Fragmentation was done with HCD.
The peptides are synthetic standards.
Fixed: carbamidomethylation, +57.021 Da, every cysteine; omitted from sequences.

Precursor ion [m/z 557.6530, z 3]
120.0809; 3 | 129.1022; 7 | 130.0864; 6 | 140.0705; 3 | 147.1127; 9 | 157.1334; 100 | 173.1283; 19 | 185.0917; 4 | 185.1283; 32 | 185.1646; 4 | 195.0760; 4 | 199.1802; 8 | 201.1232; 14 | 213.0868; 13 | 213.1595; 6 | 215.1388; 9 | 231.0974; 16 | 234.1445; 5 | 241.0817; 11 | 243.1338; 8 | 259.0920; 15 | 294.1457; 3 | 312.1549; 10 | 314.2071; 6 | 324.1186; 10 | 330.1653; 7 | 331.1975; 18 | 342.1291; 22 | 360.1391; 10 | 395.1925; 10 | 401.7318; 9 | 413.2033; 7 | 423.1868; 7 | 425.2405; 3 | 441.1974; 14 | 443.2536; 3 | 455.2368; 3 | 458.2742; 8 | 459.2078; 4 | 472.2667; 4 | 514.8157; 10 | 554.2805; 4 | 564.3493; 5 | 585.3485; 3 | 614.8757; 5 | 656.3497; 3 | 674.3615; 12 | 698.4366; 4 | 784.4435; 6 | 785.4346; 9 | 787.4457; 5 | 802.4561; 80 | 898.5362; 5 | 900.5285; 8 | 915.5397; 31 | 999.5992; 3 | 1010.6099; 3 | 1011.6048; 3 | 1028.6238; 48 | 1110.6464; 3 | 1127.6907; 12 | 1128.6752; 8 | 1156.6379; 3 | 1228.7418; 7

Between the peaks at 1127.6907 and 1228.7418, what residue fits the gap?
The match is threonine (T): gap 101.0511, residue mass 101.0477.

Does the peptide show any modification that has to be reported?
The answer is no.

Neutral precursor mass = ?
Take the m/z, subtract 1.00728, multiply what remains by 3, and you get 1669.937 Da.

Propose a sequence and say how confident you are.
ALEETVLIPRAFPSK
Assignment confidence: 0.99

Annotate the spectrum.
imm(F): 120.0809
y1-H2O: 129.1022
y1-NH3: 130.0864
y1: 147.1127
a2: 157.1334
int(TV-CO): 173.1283
int(PS): 185.0917
b2: 185.1283
int(VL-CO): 185.1646
int(TV): 201.1232
int(ET-H2O): 213.0868
int(VL): 213.1595
int(LE-CO): 215.1388
int(ET): 231.0974
y2: 234.1445
int(EE-H2O): 241.0817
int(LE): 243.1338
int(EE): 259.0920
int(ETV-H2O): 312.1549
int(TVL): 314.2071
int(ETV): 330.1653
y3: 331.1975
int(EET-H2O): 342.1291
int(EET): 360.1391
y7++: 401.7318
y8++: 458.2742
int(EETV): 459.2078
int(PRAF): 472.2667
y9++: 514.8157
y10++: 564.3493
y11++: 614.8757
int(PRAFPS): 656.3497
y7-H2O: 784.4435
y7-NH3: 785.4346
y7: 802.4561
y8: 915.5397
y9-H2O: 1010.6099
y9-NH3: 1011.6048
y9: 1028.6238
y10: 1127.6907
y11: 1228.7418

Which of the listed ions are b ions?
b2.

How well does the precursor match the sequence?
The error is -1.9 ppm relative to the theoretical m/z of 557.6540.

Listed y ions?
y1, y2, y3, y7, y8, y9, y10 and y11.